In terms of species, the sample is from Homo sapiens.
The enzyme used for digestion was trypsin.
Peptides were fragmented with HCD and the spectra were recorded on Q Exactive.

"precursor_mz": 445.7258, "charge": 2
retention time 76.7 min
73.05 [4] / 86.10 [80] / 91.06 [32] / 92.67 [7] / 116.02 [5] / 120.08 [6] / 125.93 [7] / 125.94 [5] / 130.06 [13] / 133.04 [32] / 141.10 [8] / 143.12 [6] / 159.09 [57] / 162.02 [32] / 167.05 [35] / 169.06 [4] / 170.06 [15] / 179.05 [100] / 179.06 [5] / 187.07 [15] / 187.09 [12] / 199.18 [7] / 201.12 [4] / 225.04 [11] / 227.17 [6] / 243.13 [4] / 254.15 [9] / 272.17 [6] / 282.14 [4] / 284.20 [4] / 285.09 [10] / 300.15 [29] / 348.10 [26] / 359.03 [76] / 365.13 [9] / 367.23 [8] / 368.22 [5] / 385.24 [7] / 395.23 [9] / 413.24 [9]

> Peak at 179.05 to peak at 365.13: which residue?
The two peaks differ by 186.08; this matches tryptophan (W), residue mass 186.08.

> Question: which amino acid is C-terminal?
C (cysteine).

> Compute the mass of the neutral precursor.
First m/z − 1.00728, then × 2: 889.437 Da.

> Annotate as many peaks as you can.
179.05 = y1 +C[+57.0215], 365.13 = y2 +W, 187.07 = b2 +EG, 300.15 = b3 +L, 413.24 = b4 +L, 169.06 = b2-H2O, 282.14 = b3-H2O, 395.23 = b4-H2O, 385.24 = a4, 199.18 = int. LL-CO, 227.17 = int. LL, 284.20 = int. GLL, 86.10 = Imm-L/I, 133.04 = Imm-C(cam), 159.09 = Imm-W

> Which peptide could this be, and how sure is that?
EGLLLWC[+57.0215] (prob. 98%)

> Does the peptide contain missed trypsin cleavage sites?
None were missed.

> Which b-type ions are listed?
b2, b3 and b4.

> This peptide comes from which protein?
Alpha-actinin-1 (ACTN1, P12814), residues 148 to 154; number of other genes with the same peptide: 3.

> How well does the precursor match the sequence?
The m/z should be 445.7257 in theory, so the error is +0.3 ppm.